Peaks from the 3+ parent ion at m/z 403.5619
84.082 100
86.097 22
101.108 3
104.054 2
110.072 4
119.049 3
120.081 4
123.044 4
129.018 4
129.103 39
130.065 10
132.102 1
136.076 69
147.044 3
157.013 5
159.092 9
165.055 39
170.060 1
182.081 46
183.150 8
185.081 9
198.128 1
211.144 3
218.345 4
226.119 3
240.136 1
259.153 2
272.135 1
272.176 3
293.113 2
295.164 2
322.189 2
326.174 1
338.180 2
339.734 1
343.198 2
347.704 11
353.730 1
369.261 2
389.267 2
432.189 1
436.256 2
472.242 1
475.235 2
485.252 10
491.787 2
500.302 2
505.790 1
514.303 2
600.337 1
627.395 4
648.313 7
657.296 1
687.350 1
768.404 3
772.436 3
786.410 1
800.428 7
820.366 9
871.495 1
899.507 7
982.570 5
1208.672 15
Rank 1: KVDKEKWLY (prob. 99%)
Modifications: none
Formula: C58H89N13O15
Error: +3.1 ppm
Matched intensity: 53%
Bond coverage: 4 of 8
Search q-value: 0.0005
Taxon: Homo sapiens
Order not fixed by the main ion series: K1-D3, K4-E5, K6-W7
Fragment assignments: 84.082: imm. K-NH3, 136.076: imm. Y, 182.081: y1, 86.097: imm. L/I, 1208.672: parent, 159.092: imm. W, 211.144: b2-NH3, 101.108: a1, 295.164: y2, 343.198: b3, 514.303: b8^2+, 472.242: int VDKE, 326.174: b3-NH3, 600.337: b5, 505.790: b8-NH3^2+

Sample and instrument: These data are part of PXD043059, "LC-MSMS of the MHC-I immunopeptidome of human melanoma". Sample organism: Homo sapiens. Enzyme field: none; sample not digested. Instrument | orbitrap.